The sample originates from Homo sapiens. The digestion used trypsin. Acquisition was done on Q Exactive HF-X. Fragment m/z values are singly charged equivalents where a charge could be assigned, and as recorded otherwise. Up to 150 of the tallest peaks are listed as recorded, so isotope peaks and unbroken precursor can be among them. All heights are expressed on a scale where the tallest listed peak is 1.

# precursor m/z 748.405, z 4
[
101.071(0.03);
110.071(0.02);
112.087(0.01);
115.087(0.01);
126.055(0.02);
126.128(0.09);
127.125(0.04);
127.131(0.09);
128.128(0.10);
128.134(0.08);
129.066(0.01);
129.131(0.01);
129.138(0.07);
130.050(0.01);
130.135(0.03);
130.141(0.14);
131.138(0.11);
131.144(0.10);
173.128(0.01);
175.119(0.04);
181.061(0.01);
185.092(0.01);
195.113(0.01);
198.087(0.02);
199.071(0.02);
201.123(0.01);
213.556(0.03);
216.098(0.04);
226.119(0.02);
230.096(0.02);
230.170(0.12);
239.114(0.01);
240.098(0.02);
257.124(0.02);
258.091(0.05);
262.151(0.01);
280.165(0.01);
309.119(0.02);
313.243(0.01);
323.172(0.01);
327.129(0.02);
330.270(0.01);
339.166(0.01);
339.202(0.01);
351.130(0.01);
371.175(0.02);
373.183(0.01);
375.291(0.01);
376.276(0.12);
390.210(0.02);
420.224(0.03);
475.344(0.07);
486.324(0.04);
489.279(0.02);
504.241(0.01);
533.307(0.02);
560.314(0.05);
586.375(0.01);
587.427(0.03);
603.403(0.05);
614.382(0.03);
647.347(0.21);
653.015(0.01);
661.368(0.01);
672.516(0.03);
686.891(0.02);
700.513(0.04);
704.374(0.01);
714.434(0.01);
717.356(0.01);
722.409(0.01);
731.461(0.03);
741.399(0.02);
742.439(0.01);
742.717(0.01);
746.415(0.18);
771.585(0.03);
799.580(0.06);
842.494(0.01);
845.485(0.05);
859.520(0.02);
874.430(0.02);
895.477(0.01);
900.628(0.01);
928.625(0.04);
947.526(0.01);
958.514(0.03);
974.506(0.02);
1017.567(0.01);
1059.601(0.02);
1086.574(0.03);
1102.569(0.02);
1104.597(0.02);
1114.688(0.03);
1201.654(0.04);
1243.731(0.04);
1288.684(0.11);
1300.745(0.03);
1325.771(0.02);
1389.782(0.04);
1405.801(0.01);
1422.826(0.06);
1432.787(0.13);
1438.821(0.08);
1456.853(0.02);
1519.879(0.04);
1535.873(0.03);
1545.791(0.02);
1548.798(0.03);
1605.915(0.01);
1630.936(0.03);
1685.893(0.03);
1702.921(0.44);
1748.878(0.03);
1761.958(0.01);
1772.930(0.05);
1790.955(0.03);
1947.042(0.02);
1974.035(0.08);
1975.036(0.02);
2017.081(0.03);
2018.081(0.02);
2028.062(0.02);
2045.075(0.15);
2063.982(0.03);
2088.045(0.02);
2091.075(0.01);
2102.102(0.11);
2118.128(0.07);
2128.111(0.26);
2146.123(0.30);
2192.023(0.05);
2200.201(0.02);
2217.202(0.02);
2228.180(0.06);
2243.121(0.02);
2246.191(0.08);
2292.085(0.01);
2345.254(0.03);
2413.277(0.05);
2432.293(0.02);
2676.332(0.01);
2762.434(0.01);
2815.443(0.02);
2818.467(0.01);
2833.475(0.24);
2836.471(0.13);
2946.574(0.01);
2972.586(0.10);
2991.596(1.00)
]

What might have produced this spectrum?
(tmt)-K(tmt)LVEGEEGRMDSPSATVVSAVQSR (confidence 0.99)

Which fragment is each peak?
101.071: imm(Q)
112.087: imm(R-17)
126.128: reporter
127.125: reporter
127.131: reporter
128.128: reporter
128.134: reporter
129.131: reporter
129.138: reporter
130.135: reporter
130.141: reporter
131.138: reporter
131.144: reporter
173.128: internal-TV-28
175.119: y1
185.092: internal-SP
198.087: internal-QS-18
201.123: internal-TV
216.098: internal-QS
230.170: whole tag
262.151: y2
373.183: y3-17
390.210: y3
489.279: y4
560.314: y5
587.427: b1
647.347: y6
672.516: a2
700.513: b2
746.415: y7
771.585: a3
799.580: b3
845.485: y8
895.477: b12^2
900.628: a4
928.625: b4
1017.567: y10
1104.597: y11
1114.688: b6
1201.654: y12
1243.731: b7
1288.684: y13
1300.745: b8
1456.853: b9
1685.893: b11-17
1702.921: b11
1772.930: b12-17
1974.035: b14
1975.036: b14 13C
2017.081: a15
2018.081: a15 13C
2028.062: b15-17
2045.075: b15
2118.128: a16
2128.111: b16-18
2146.123: b16
2192.023: y21
2228.180: b17-17
2413.277: b19-18